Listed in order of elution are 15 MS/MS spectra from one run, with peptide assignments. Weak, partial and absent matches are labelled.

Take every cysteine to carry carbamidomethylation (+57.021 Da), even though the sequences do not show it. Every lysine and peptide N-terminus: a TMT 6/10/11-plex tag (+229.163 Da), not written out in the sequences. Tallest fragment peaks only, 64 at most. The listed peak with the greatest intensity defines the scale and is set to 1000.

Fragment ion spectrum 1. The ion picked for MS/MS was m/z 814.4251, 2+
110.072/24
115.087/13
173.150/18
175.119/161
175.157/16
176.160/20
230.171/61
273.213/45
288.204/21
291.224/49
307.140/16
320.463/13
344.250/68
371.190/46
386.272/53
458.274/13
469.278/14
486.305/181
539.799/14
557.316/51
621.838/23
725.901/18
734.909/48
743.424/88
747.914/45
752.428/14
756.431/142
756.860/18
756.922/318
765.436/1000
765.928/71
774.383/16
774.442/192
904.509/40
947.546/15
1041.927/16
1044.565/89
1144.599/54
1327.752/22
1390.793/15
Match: RTATSASAS[Phospho]PTLR
Assignment confidence: probable, 85%
Precursor error: +3.9 ppm | Measured neutral mass: 1626.836 Da
Peak annotations:
175.119: y1
230.171: intact tag
288.204: y2
386.272: b1
469.278: y4-NH3
486.305: y4
621.838: b11-H3PO4^2
765.436: precursor-H3PO4^2
904.509: b7
1044.565: b9-H3PO4
1144.599: y12-H3PO4

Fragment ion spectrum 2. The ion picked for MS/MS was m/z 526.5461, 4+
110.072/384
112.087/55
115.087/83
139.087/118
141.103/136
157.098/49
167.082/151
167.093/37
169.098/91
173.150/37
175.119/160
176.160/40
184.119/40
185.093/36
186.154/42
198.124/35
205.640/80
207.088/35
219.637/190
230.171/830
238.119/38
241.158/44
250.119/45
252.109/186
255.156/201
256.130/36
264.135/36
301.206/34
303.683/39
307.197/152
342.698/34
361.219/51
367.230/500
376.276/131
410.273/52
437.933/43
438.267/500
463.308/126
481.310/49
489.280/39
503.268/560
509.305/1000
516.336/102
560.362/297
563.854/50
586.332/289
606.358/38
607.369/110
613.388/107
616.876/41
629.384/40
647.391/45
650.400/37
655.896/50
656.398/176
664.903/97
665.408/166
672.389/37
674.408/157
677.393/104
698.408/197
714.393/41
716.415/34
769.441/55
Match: HAAPAPSAKS[Phospho]SPSK
Assignment confidence: possible, 45%
Other candidates: HAAPAPSAKSS[Phospho]PSK [unlikely, 30%]; HAAPAPS[Phospho]AKSSPSK [unlikely, 20%]
Measured neutral mass: 2102.155 Da
Peak annotations (best match):
110.072: immonium H
141.103: internal AP-CO
157.098: internal PS-CO
167.082: internal PS-H2O
169.098: internal AP
184.119: b1^2
185.093: internal PS
219.637: b2^2
230.171: intact tag
238.119: internal APS-H2O
255.156: b3^2
256.130: internal APS
303.683: b4^2
367.230: b1
376.276: y1
410.273: a2
438.267: b2
463.308: y2
481.310: a3
509.305: b3
516.336: internal SAK
560.362: y3
586.332: y6^2
606.358: b4
613.388: internal PSAK
629.384: y4-H2O
647.391: y4
664.903: y9-H3PO4^2
677.393: b5
716.415: y5-H3PO4

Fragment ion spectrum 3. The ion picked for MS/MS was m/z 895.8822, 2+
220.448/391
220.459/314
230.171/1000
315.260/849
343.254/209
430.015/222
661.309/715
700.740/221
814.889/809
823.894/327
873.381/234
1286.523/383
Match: IM[Oxidation]SCT[Phospho]PDTQCPR
Assignment confidence: possible, 60%
Other candidates: IM[Oxidation]S[Phospho]CTPDTQCPR [unlikely, 30%]
Measured neutral mass: 1789.750 Da
Peak annotations (best match):
230.171: intact tag
315.260: a1
343.254: b1
661.309: y5
873.381: y7

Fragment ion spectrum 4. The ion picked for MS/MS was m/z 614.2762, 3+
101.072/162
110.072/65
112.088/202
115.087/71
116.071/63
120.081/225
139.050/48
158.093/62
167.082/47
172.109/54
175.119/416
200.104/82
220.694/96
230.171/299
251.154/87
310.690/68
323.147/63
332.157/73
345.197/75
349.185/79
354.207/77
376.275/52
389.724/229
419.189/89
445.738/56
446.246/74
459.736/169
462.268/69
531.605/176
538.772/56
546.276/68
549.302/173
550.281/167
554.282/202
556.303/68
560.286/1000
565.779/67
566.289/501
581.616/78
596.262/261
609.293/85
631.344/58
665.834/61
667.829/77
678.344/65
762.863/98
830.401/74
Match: DRFSNS[Phospho]M[Oxidation]ESLSSR
Assignment confidence: likely, 70%
Other candidates: DRFS[Phospho]NSM[Oxidation]ESLSSR [unlikely, 30%]
Measured neutral mass: 1839.807 Da
Peak annotations (best match):
112.088: immonium R-NH3
120.081: immonium F
158.093: y1-NH3
175.119: y1
230.171: intact tag
251.154: b2^2
332.157: y3-NH3
345.197: b1
349.185: y3
459.736: b6-H3PO4^2
462.268: y4
549.302: y5
581.616: precursor-H3PO4^3
631.344: b3-NH3
678.344: y6

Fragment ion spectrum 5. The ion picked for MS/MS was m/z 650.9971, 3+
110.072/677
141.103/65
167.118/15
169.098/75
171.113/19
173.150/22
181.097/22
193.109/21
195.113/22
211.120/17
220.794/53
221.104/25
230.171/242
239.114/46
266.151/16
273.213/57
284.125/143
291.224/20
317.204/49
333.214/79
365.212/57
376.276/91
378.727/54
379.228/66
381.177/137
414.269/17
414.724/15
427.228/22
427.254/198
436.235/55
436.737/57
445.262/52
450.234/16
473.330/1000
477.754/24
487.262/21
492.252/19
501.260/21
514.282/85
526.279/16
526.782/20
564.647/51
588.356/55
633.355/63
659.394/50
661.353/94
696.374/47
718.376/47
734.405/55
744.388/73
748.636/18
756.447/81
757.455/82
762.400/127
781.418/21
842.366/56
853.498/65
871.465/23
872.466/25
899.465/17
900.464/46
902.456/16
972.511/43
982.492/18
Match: SQS[Phospho]FTHTPPADPK
Assignment confidence: confident, 98%
Precursor error: +2.1 ppm | Measured neutral mass: 1949.969 Da
Peak annotations:
110.072: immonium H
141.103: internal PA-CO
167.118: internal PP-CO
169.098: internal PA
195.113: internal PP
211.120: internal TH-CO
221.104: internal TH-H2O
230.171: intact tag
239.114: internal TH
266.151: internal PPA
284.125: internal PAD
317.204: b1
376.276: y1
378.727: y5^2
381.177: internal PPAD
427.254: y6^2
445.262: b2
450.234: b6-H3PO4^2
473.330: y2
514.282: b3-H3PO4
588.356: y3
659.394: y4
661.353: b4-H3PO4
756.447: y5
762.400: b5-H3PO4
842.366: b5-H2O
853.498: y6
899.465: b6-H3PO4

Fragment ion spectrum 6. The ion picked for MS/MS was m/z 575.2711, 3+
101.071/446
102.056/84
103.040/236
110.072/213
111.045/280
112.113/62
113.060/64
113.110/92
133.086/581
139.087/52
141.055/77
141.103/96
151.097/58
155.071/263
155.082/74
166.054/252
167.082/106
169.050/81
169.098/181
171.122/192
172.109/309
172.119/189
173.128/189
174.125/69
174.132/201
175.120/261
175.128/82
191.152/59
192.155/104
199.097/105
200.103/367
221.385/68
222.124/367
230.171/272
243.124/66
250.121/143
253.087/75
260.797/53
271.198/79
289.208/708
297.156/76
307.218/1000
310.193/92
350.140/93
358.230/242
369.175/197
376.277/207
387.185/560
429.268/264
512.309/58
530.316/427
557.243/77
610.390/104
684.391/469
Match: QATPGVPAQQS[Phospho]PSM[Oxidation]
Assignment confidence: confident, 98%
Precursor error: +3.7 ppm | Measured neutral mass: 1722.791 Da
Peak annotations:
101.071: immonium Q
102.056: y1-CH4SO
166.054: y1
230.171: intact tag
253.087: y2
350.140: y3
358.230: b1
429.268: b2
512.309: b3-H2O
530.316: b3
684.391: b5

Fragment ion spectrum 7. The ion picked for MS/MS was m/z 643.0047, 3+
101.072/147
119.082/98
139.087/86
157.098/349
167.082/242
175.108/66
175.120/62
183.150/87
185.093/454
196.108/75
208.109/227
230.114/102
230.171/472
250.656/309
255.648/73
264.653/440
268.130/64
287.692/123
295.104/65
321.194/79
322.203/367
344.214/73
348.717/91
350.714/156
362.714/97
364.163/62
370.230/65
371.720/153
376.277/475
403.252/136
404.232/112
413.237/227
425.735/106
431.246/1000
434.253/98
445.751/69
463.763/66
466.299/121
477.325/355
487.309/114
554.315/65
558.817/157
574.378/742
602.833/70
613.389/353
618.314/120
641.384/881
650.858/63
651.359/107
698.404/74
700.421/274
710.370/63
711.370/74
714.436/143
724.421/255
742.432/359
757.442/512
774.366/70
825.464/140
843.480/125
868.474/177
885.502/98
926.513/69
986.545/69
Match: GGSPLTTTQGGS[Phospho]PTK
Assignment confidence: confident, 99%
Precursor error: +3.0 ppm | Measured neutral mass: 1925.992 Da
Peak annotations:
101.072: immonium Q
157.098: internal SP-CO
167.082: internal SP-H2O
185.093: internal SP
230.114: internal TQ
230.171: intact tag
287.692: y3^2
322.203: y4-H3PO4^2
344.214: b2
350.714: y5-H3PO4^2
376.277: y1
403.252: a3
413.237: b3-H2O
431.246: b3
477.325: y2
574.378: y3
613.389: a5
641.384: b5
700.421: y5-H3PO4
714.436: a6
724.421: b6-H2O
742.432: b6
757.442: y6-H3PO4
825.464: b7-H2O
843.480: b7
885.502: y7-H3PO4
926.513: b8-H2O
986.545: y8-H3PO4

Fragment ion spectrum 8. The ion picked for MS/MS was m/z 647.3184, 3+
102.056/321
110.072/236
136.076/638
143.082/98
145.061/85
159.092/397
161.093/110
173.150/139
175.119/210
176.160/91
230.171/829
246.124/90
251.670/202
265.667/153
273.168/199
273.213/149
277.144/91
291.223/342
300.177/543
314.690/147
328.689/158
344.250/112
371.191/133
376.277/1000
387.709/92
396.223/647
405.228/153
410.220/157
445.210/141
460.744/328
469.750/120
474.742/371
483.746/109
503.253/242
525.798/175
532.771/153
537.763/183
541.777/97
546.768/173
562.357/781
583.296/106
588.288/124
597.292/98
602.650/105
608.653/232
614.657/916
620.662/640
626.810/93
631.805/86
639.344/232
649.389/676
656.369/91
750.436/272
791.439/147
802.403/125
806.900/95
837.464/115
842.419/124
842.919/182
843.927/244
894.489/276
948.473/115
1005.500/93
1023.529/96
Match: RSGS[Phospho]GYEGSTSWK
Assignment confidence: confident, 98%
Precursor error: +4.7 ppm | Measured neutral mass: 1938.933 Da
Peak annotations:
102.056: immonium E
136.076: immonium Y
145.061: internal SG
159.092: immonium W
230.171: intact tag
265.667: b3^2
273.168: y2-NH3^2
300.177: b4-H3PO4^2
328.689: b5-H3PO4^2
376.277: y1
410.220: b6-H3PO4^2
474.742: b7-H3PO4^2
503.253: b8-H3PO4^2
546.768: b9-H3PO4^2
562.357: y2
597.292: b10-H3PO4^2
614.657: precursor-H3PO4^3
649.389: y3
656.369: b5-H3PO4
750.436: y4
837.464: y5
894.489: y6
948.473: b7-H3PO4
1005.500: b8-H3PO4
1023.529: y7

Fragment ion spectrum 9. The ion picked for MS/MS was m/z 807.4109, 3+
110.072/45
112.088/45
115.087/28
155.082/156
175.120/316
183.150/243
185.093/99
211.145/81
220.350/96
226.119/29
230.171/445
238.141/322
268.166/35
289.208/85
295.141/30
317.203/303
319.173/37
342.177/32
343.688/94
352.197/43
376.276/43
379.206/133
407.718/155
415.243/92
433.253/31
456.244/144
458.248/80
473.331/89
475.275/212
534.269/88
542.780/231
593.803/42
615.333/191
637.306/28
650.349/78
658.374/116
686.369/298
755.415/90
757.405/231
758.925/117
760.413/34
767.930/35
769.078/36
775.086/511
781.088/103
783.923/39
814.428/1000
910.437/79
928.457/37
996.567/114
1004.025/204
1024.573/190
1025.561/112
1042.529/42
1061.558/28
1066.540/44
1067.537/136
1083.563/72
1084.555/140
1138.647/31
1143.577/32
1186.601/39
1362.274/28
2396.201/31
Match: SPSGGAAGPLLTPSQS[Phospho]LDGSRR
Assignment confidence: possible, 50%
Other candidates: SPSGGAAGPLLTPS[Phospho]QSLDGSRR [possible, 40%]
Measured neutral mass: 2419.211 Da
Peak annotations (best match):
112.088: immonium R-NH3
155.082: internal GP
175.120: y1
183.150: internal PL-CO
185.093: internal PS
211.145: internal PL
226.119: internal AGP
230.171: intact tag
238.141: y4^2
268.166: internal GPL
289.208: a1
317.203: b1
343.688: y6-NH3^2
352.197: y6^2
458.248: y4-NH3
475.275: y4
542.780: y10-H3PO4^2
615.333: b5
658.374: a6
686.369: b6
757.405: b7
814.428: b8
996.567: a10
1024.573: b10
1084.555: y10-H3PO4

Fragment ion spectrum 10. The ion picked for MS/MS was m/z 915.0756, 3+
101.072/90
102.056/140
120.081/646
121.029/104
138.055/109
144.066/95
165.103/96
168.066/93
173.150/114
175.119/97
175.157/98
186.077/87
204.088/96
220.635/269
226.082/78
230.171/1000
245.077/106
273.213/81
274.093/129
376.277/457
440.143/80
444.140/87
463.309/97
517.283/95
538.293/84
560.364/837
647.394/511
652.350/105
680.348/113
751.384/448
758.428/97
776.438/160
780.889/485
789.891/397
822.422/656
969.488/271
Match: TEGYAAFQEDS[Phospho]SGDEAESPSK
Assignment confidence: possible, 55%
Other candidates: TEGYAAFQEDSS[Phospho]GDEAESPSK [possible, 40%]
Measured neutral mass: 2742.205 Da
Peak annotations (best match):
101.072: immonium Q
102.056: immonium E
120.081: immonium F
230.171: intact tag
245.077: internal ED
376.277: y1
463.309: y2
517.283: b3
560.364: y3
647.394: y4
652.350: a4
680.348: b4
751.384: b5
758.428: y5-H2O
776.438: y5
822.422: b6
969.488: b7

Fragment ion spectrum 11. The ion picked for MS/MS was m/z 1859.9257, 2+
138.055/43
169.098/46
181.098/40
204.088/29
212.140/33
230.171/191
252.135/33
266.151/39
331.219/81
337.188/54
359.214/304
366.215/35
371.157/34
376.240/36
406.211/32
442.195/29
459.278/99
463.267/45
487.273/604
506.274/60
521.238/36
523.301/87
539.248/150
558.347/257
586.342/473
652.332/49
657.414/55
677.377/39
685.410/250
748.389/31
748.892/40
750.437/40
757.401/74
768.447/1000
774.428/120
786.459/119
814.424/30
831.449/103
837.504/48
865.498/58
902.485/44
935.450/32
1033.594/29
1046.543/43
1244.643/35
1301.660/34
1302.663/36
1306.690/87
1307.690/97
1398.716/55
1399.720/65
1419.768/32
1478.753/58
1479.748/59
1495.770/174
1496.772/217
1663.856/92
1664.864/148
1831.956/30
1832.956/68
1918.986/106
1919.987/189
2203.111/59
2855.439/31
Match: EQVVTPPAAS[Phospho]DIPADSPAPAPPGPTGSAGPPGPPGPR
Assignment confidence: likely, 80%
Other candidates: EQVVT[Phospho]PPAASDIPADSPAPAPPGPTGSAGPPGPPGPR [unlikely, 15%]
Measured neutral mass: 3717.837 Da
Peak annotations (best match):
169.098: internal PA
230.171: intact tag
252.135: internal PPG
266.151: internal PPA
331.219: a1
337.188: internal PPAA
359.214: b1
371.157: internal PADS
406.211: internal PGPPG
459.278: a2
487.273: b2
506.274: y5-NH3
523.301: y5
539.248: internal PADSPA
558.347: a3
586.342: b3
657.414: a4
677.377: y7
685.410: b4
757.401: y8-NH3
768.447: b5-H2O
774.428: y8
786.459: b5
814.424: y9-NH3
831.449: y9
865.498: b6-H2O
902.485: y10
1033.594: b8-H2O
1046.543: y12
1244.643: y14
1301.660: y15
1302.663: y15 13C
1306.690: b11-H3PO4
1307.690: b11-H3PO4 13C
1398.716: y16
1399.720: y16 13C
1419.768: b12-H3PO4
1478.753: y17-NH3
1479.748: y17-NH3 13C
1495.770: y17
1496.772: y17 13C
1663.856: y19
1664.864: y19 13C
1831.956: y21
1918.986: y22
1919.987: y22 13C

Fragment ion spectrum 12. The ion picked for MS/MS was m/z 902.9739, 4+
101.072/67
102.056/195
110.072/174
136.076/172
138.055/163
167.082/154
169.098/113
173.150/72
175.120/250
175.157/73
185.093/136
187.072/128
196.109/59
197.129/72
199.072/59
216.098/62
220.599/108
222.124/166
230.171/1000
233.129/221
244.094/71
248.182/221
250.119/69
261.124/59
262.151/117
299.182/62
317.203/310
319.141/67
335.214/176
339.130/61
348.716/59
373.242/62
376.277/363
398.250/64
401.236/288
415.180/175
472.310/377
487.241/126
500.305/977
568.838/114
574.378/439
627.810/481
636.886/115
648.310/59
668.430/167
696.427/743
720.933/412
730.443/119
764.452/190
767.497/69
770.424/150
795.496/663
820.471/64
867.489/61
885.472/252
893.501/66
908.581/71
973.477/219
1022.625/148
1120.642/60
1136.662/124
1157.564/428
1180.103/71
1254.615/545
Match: GNVPVVLNNPYSENEQSPASGKQS[Phospho]PTK
Assignment confidence: likely, 80%
Other candidates: GNVPVVLNNPYSENEQSPAS[Phospho]GKQSPTK [unlikely, 5%]
Measured neutral mass: 3607.866 Da
Peak annotations (best match):
101.072: immonium Q
102.056: immonium E
136.076: immonium Y
216.098: internal ASG
230.171: intact tag
373.242: a2
376.277: y1
401.236: b2
472.310: a3
500.305: b3
574.378: y3
636.886: y8-H3PO4^2
668.430: a5
696.427: b5
720.933: y10-H3PO4^2
764.452: y11-H3PO4^2
767.497: a6
795.496: b6
908.581: b7
1022.625: b8
1136.662: b9

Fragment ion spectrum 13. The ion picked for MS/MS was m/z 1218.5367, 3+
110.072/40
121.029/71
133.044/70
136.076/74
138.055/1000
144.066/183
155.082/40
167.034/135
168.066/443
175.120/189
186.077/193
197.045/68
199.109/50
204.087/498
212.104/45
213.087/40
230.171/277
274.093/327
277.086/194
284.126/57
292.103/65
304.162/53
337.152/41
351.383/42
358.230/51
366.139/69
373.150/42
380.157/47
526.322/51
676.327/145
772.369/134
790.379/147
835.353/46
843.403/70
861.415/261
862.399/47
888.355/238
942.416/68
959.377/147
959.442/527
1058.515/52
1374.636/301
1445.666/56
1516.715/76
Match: SS[Phospho]STTDAPTSSSVM[Oxidation]EIACAAGVCVPGEEATAER
Assignment confidence: unlikely, 20%
Other candidates: S[Phospho]SSTTDAPTSSSVM[Oxidation]EIACAAGVCVPGEEATAER [unlikely, 20%]; SSS[Phospho]TTDAPTSSSVM[Oxidation]EIACAAGVCVPGEEATAER [unlikely, 15%]; SSST[Phospho]TDAPTSSSVM[Oxidation]EIACAAGVCVPGEEATAER [unlikely, 15%]
Measured neutral mass: 3652.588 Da
Peak annotations (best match):
133.044: immonium C(cam)
175.120: y1
230.171: intact tag
284.126: internal DAP
304.162: y2
676.327: y6
790.379: b6-H3PO4
861.415: b7-H3PO4
862.399: y8
888.355: b6
942.416: y9-NH3
959.442: y9
1058.515: y10
1374.636: y13
1445.666: y14
1516.715: y15

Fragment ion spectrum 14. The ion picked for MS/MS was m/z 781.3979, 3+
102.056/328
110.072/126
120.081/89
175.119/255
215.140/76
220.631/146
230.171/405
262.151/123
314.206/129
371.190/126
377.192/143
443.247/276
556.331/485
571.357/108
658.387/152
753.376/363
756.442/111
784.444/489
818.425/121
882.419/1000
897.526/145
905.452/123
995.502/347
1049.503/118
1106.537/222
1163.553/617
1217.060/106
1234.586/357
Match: SGS[Phospho]IVELLAGGGSSCSPVLSR
Assignment confidence: likely, 70%
Other candidates: S[Phospho]GSIVELLAGGGSSCSPVLSR [unlikely, 30%]
Measured neutral mass: 2341.172 Da
Peak annotations (best match):
102.056: immonium E
175.119: y1
230.171: intact tag
262.151: y2
443.247: b3-H3PO4
556.331: b4-H3PO4
571.357: y5
658.387: y6
753.376: b5
784.444: b6-H3PO4
818.425: y7
882.419: b6
897.526: b7-H3PO4
905.452: y8
995.502: b7
1049.503: y10
1106.537: y11
1163.553: y12
1234.586: y13

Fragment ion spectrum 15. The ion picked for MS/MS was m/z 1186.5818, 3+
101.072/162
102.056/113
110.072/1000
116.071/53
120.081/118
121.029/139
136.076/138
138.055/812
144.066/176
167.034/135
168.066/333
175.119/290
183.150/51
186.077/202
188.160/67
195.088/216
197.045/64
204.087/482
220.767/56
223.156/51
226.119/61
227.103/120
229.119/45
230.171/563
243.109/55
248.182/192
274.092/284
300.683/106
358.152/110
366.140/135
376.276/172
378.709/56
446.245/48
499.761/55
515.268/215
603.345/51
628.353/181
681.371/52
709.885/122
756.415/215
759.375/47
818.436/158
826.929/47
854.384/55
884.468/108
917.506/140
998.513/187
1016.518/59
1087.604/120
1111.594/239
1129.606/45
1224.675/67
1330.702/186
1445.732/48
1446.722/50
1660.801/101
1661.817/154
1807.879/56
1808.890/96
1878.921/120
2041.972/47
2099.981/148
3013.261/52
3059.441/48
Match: SES[Phospho]LQQNLLHGYAFSQDENGIVSQSEVIR
Assignment confidence: probable, 90%
Other candidates: S[Phospho]ESLQQNLLHGYAFSQDENGIVSQSEVIR [unlikely, 5%]
Precursor error: +5.6 ppm | Measured neutral mass: 3556.724 Da
Peak annotations (best match):
101.072: immonium Q
102.056: immonium E
110.072: immonium H
120.081: immonium F
136.076: immonium Y
175.119: y1
195.088: internal HG
229.119: internal EV
230.171: intact tag
243.109: internal QN
358.152: internal HGY
446.245: b2
515.268: b3-H3PO4
603.345: y5
628.353: b4-H3PO4
681.371: b10-H3PO4^2
709.885: b11-H3PO4^2
756.415: b5-H3PO4
818.436: y7
826.929: b13-H3PO4^2
854.384: b5
884.468: b6-H3PO4
917.506: y8
998.513: b7-H3PO4
1087.604: y10
1111.594: b8-H3PO4
1224.675: b9-H3PO4
1330.702: y12
1445.732: y13
1660.801: y15
1661.817: y15 13C
1807.879: y16
1808.890: y16 13C
1878.921: y17
2041.972: y18

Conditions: Organism of origin: Mus musculus. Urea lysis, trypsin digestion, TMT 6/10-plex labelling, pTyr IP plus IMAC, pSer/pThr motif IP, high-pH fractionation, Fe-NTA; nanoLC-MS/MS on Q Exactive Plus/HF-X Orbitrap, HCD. The sample: method: TMT labelled, phosphopeptide enrichment, LC-MS/MS. Digest: trypsin. Method used for fragmentation: HCD.